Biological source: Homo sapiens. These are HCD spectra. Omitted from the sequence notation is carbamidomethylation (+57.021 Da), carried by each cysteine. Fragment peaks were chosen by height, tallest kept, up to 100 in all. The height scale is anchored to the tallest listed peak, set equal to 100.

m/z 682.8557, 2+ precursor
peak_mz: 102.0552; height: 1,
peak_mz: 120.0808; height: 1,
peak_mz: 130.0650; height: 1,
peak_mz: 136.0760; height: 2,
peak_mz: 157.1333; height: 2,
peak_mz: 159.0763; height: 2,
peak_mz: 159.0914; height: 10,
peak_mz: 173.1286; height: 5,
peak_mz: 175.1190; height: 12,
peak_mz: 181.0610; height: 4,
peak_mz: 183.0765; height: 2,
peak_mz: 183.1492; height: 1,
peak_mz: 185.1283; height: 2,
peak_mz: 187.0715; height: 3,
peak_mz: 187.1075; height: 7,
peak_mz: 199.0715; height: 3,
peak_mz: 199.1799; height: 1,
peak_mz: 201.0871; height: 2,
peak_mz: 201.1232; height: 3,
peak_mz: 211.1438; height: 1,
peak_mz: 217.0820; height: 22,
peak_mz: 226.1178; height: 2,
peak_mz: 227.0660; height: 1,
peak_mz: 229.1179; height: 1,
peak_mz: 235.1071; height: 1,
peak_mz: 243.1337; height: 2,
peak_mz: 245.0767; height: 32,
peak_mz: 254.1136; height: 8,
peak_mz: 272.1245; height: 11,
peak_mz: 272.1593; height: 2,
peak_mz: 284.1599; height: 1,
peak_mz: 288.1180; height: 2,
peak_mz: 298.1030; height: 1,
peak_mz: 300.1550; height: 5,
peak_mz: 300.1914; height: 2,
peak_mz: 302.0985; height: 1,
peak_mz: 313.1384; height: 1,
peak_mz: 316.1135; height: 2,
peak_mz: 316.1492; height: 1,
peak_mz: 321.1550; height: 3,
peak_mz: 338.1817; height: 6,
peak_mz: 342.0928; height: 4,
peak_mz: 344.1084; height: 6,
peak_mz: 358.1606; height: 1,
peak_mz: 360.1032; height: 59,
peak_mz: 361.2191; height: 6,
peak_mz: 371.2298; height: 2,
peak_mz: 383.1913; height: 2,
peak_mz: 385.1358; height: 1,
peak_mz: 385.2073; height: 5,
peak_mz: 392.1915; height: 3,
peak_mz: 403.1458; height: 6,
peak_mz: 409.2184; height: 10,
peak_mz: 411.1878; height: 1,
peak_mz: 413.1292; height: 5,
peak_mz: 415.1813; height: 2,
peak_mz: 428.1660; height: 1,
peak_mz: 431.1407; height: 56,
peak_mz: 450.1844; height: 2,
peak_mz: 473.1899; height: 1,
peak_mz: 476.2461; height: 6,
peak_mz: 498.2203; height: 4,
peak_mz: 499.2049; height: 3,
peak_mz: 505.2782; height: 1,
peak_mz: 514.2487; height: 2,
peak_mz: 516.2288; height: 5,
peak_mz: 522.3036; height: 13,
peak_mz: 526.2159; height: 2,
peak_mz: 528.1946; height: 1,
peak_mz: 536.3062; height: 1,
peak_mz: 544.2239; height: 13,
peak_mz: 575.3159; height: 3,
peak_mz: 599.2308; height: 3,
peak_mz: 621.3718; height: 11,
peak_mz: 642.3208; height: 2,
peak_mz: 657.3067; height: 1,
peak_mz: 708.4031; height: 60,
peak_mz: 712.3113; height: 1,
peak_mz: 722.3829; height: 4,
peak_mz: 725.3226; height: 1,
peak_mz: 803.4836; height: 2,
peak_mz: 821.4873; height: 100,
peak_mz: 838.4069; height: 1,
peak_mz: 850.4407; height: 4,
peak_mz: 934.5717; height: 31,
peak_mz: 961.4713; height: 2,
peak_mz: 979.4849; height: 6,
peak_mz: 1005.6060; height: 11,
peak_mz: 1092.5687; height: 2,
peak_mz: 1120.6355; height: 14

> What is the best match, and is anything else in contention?
DEDAIISVLAYR
P(correct): 0.99

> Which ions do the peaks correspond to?
175.12 y1 | 338.18 y2 | 409.22 y3 | 522.30 y4 | 621.37 y5 | 708.40 y6 | 821.49 y7 | 934.57 y8 | 1005.61 y9 | 1120.64 y10 | 245.08 b2 | 360.10 b3 | 431.14 b4 | 544.22 b5 | 657.31 b6 | 321.16 y2-17 | 392.19 y3-17 | 505.28 y4-17 | 803.48 y7-18 | 227.07 b2-18 | 342.09 b3-18 | 413.13 b4-18 | 526.22 b5-18 | 217.08 a2 | 403.15 a4 | 516.23 a5 | 157.13 internal-AI-28 | 159.08 internal-DA-28 | 173.13 internal-IS-28 | 185.13 internal-AI | 187.07 internal-DA | 187.11 internal-SV | 201.12 internal-IS | 235.11 internal-AY | 298.10 internal-EDA-18 | 300.16 internal-DAI | 300.19 internal-ISV | 316.11 internal-EDA | 371.23 internal-SVLA | 102.06 imm. E | 136.08 imm. Y

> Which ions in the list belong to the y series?
y1, y2, y3, y4, y5, y6, y7, y8, y9 and y10.

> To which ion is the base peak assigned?
m/z 821.4873 is y7: the last 7 residues (ISVLAYR), charge 1+.

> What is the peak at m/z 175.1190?
mz=175.1190; ion=y1; description=the last residue (R), charge 1+

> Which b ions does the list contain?
b2, b3, b4, b5 and b6.